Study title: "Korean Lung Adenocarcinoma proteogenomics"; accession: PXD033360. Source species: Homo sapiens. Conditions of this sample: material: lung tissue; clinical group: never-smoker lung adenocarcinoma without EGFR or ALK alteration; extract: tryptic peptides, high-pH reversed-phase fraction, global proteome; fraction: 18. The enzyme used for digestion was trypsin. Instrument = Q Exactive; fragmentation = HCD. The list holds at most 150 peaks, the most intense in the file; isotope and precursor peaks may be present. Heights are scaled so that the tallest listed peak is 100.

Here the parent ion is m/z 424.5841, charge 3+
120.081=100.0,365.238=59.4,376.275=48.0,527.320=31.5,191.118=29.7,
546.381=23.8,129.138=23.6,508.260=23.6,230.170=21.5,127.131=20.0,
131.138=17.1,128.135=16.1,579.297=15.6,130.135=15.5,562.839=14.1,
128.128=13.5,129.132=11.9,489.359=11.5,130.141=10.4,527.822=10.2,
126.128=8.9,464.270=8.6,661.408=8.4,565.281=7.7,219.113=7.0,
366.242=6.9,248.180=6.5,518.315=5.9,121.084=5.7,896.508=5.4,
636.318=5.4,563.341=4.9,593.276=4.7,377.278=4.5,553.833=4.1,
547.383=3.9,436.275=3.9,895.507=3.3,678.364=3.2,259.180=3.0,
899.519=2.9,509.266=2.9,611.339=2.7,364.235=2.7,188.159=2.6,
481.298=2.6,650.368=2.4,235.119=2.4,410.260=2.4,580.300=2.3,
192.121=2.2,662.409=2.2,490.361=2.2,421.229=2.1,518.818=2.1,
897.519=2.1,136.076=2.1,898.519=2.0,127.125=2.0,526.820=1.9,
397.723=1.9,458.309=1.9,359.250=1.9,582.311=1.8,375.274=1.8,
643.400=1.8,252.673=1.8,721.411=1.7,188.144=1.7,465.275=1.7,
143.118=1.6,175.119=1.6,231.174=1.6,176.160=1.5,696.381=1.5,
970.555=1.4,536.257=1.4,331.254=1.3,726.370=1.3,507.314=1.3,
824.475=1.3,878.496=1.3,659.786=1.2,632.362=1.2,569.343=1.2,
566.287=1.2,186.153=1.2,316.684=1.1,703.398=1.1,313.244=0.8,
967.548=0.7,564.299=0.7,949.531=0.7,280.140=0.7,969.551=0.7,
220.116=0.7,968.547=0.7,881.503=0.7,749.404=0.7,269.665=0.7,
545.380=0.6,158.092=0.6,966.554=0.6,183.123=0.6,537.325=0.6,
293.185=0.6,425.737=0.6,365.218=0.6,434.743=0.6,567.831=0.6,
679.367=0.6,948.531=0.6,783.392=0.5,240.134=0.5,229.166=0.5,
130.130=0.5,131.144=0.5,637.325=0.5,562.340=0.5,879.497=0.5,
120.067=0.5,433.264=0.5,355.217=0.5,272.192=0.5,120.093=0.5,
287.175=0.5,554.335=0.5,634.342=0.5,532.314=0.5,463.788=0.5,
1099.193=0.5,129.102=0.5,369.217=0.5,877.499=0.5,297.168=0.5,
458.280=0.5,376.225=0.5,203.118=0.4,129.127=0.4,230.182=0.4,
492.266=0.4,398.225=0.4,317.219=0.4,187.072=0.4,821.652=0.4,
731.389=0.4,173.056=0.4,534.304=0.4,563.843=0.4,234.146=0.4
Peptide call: (+229.16)-FAYDGLK(+229.16)
Confidence: 0.98
Theoretical neutral mass: 1270.7327 Da; Explained intensity: 52%; Backbone bonds with an ion: 6 of 6; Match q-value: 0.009; Species: Homo sapiens; Neutral mass: 1270.730 Da; Order not fixed by the main ion series: none
Peak assignments:
| m/z | ion |
|---|---|
| 376.275 | y1 +K(+229.16) |
| 489.359 | y2 +L |
| 546.381 | y3 +G |
| 661.408 | y4 +D |
| 824.475 | y5 +Y |
| 895.507 | y6 +A |
| 611.339 | b3 +(+229.16)-FAY |
| 726.370 | b4 +D |
| 783.392 | b5 +G |
| 359.250 | y1-NH3 |
| 643.400 | y4-H2O |
| 877.499 | y6-H2O |
| 120.081 | immonium F |
| 136.076 | immonium Y |
| 230.170 | whole tag |
| 126.128 | tag reporter |
| 127.125 | tag reporter |
| 127.131 | tag reporter |
| 128.128 | tag reporter |
| 128.135 | tag reporter |
| 129.127 | tag reporter |
| 129.132 | tag reporter |
| 129.138 | tag reporter |
| 130.130 | tag reporter |
| 130.135 | tag reporter |
| 130.141 | tag reporter |
| 131.138 | tag reporter |
| 131.144 | tag reporter |
| 121.084 | immonium F M+1 |
| 231.174 | whole tag M+1 |
| 377.278 | y1 M+1 |
| 490.361 | y2 M+1 |
| 547.383 | y3 M+1 |
| 662.409 | y4 M+1 |